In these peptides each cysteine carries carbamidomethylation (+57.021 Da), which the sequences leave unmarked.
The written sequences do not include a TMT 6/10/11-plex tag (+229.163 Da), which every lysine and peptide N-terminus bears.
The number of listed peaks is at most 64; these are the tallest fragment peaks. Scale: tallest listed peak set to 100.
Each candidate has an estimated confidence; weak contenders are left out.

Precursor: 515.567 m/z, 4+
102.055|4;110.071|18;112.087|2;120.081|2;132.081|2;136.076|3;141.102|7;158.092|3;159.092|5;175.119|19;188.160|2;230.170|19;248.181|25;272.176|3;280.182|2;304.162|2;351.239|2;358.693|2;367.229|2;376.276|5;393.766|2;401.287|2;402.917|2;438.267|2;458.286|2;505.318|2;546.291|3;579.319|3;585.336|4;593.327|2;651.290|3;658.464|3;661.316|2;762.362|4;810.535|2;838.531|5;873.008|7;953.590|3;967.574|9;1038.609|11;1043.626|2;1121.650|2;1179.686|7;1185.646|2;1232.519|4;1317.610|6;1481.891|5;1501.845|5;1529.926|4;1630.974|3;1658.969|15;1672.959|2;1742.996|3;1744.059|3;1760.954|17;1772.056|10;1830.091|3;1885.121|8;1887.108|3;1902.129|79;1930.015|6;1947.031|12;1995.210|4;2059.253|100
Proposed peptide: AKQEQEKELLR (strong, 90%)
Modified residues: only the fixed ones
Theoretical neutral mass: 2058.2406 Da
Share of listed intensity explained: 40%
Source protein: RNA polymerase-associated protein CTR9 homolog (CTR9, Q6PD62)
Organism: Homo sapiens
Precursor neutral mass: 2058.239 Da
Peak annotations: imm. E = 102.055, imm. R-NH3 = 112.087, y1-NH3 = 158.092, y1 = 175.119, tag ion = 230.170, b3 2+ = 393.766, y3 = 401.287, b4 2+ = 458.286, b2 = 658.464, b5 = 1043.626, b7 = 1529.926, a8 = 1630.974, b8 = 1658.969, a9 = 1744.059, b9 = 1772.056, b10 = 1885.121, parent = 2059.253

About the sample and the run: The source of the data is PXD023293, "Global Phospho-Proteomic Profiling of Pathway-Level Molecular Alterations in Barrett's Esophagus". The analysed material came from Homo sapiens. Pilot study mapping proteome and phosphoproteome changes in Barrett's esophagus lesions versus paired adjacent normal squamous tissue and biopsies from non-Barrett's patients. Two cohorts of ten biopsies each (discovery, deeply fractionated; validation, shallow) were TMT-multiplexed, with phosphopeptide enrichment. Sample conditions: material: esophageal biopsy; multiplexed: Barrett's esophagus, paired adjacent normal and non-Barrett's control biopsies. Digested with trypsin. Measurements were performed with Q Exactive HF-X as the instrument. Note that fragments of known charge are reported as if singly charged.